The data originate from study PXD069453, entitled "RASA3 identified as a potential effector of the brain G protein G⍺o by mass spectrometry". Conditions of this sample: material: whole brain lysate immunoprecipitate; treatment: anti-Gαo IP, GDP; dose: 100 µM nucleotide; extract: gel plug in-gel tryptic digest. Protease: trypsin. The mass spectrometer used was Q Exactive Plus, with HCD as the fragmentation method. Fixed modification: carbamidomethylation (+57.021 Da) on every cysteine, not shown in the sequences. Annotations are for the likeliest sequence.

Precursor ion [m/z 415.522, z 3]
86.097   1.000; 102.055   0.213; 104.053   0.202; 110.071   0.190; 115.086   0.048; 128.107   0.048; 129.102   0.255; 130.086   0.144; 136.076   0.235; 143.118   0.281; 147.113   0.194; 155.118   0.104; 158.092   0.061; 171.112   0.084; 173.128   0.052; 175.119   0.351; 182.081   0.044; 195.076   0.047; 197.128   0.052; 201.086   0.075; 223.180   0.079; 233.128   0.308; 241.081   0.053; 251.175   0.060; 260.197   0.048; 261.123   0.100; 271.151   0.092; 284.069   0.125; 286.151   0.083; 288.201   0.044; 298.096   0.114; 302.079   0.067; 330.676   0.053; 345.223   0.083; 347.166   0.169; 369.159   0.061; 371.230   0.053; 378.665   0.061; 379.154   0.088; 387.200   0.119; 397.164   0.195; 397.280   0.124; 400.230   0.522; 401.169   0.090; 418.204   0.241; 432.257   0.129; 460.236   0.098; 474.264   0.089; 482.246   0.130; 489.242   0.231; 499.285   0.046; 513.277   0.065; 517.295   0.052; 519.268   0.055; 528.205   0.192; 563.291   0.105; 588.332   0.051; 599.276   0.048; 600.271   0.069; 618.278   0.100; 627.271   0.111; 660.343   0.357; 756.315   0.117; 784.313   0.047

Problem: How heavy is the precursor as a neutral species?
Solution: 1243.544 Da = 3 × (m/z − 1.00728).

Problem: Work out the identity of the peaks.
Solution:
y1: 175.12
y4: 418.20
y5: 489.24
imm E: 102.06
imm M: 104.05
b3: 397.16
b4: 528.21
imm H: 110.07
y3: 347.17
b6: 756.32
b2: 298.10
b5: 627.27
y6: 618.28
b3-H2O: 379.15
y6-H2O: 600.27
b6++: 378.67
y1-NH3: 158.09
a5: 599.28

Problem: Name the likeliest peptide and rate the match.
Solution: HCVMVEAAGDR 99%

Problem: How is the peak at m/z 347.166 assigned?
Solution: The peak at m/z 347.166 comes from y3, that is, the last 3 residues (GDR), charge 1+.

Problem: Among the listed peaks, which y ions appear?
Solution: y1, y3, y4, y5 and y6.

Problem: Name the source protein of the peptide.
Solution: Chaperone Ric-8A (Ric8a, Q3TIR3), residues 256 to 266.

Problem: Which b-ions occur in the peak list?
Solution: b2, b3, b4, b5 and b6.